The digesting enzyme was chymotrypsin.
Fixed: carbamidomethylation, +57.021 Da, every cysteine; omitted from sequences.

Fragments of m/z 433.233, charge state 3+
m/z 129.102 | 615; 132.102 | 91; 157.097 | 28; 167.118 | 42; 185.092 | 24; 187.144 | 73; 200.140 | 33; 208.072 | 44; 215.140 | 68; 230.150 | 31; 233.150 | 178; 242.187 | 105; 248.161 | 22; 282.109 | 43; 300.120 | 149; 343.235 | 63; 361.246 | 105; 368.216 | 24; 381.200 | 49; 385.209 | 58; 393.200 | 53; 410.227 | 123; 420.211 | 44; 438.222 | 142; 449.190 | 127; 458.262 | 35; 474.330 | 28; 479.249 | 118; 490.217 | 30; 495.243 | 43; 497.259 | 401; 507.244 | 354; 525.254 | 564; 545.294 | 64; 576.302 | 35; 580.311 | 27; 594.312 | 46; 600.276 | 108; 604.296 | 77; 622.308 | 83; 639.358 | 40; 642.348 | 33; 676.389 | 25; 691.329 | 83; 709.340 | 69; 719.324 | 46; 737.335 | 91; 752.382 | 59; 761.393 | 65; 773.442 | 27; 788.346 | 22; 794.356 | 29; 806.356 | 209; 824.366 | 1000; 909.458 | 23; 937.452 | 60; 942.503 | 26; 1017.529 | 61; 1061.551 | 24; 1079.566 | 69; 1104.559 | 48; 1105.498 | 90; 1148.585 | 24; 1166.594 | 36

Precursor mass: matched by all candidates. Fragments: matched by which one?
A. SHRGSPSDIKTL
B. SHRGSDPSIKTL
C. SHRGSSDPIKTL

Chosen: A (SHRGSPSDIKTL). Matched fragment ions of the b and y series: 14 for A, 12 for B and 11 for C.

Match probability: 99%
Identified fragments: {"132.10": "y1", "233.15": "y2", "361.25": "y3", "474.33": "y4", "676.39": "y6", "773.44": "y7", "381.20": "b3", "438.22": "b4", "525.25": "b5", "622.31": "b6", "709.34": "b7", "824.37": "b8", "937.45": "b9", "1166.59": "b11", "215.14": "y2-18", "343.24": "y3-18", "420.21": "b4-18", "507.24": "b5-18", "604.30": "b6-18", "691.33": "b7-18", "806.36": "b8-18", "1148.59": "b11-18", "410.23": "a4", "497.26": "a5", "594.31": "a6", "909.46": "a9", "157.10": "int. SP-28", "185.09": "int. SP", "230.15": "int. KT", "242.19": "int. IK", "282.11": "int. PSD-18", "300.12": "int. PSD", "458.26": "int. DIKT", "642.35": "int. PSDIKT"}